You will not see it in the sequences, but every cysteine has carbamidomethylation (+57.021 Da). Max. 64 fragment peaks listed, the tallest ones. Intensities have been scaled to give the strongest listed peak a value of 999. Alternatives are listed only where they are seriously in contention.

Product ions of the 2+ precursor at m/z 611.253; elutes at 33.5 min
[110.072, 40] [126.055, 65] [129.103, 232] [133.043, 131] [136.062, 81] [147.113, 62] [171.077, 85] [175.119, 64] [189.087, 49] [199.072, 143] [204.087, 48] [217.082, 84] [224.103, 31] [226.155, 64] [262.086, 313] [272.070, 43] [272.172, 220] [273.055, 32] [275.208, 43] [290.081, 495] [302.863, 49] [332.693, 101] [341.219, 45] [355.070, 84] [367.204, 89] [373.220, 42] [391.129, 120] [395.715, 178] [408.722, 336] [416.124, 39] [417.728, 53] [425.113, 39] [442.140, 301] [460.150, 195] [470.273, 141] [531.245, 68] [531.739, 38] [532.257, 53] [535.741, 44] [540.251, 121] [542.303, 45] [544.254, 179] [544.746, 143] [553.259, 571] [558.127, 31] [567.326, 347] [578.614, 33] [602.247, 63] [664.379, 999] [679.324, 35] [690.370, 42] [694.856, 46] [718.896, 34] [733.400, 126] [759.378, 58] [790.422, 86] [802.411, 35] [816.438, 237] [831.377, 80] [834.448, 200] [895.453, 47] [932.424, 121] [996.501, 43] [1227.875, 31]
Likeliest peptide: CETS[Phospho]PPPTPR, 99%
Calculated monoisotopic mass: 1220.4897 Da | Bonds covered: 8 of 9 | From protein: Liprin-alpha-2 (PPFIA2, O75334) | Protein positions: 771-780 | Protein's organism: Homo sapiens
Marked peaks:
y1	175.119
y2	272.172
y3	373.220
y4	470.273
y5	567.326
y6	664.379
y6 2+	332.693
y7	831.377
y8	932.424
b2	290.081
b3	391.129
b4	558.127
y7-H3PO4	733.400
y7-H3PO4 2+	367.204
y8-H3PO4	834.448
y8-H3PO4 2+	417.728
b2-H2O	272.070
b4-H3PO4	460.150
a1	133.043
a2	262.086
precursor-H2O 2+	602.247

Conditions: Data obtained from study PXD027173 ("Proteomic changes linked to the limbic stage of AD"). The sample comes from Homo sapiens. Sample details: material: brain tissue, entorhinal cortex; clinical group: Alzheimer's disease (Braak stage III-IV); extract: Fe(III)-IMAC phosphopeptide enrichment. For digestion, trypsin was used. The mass spectrometer used was Q Exactive HF, with HCD as the fragmentation method.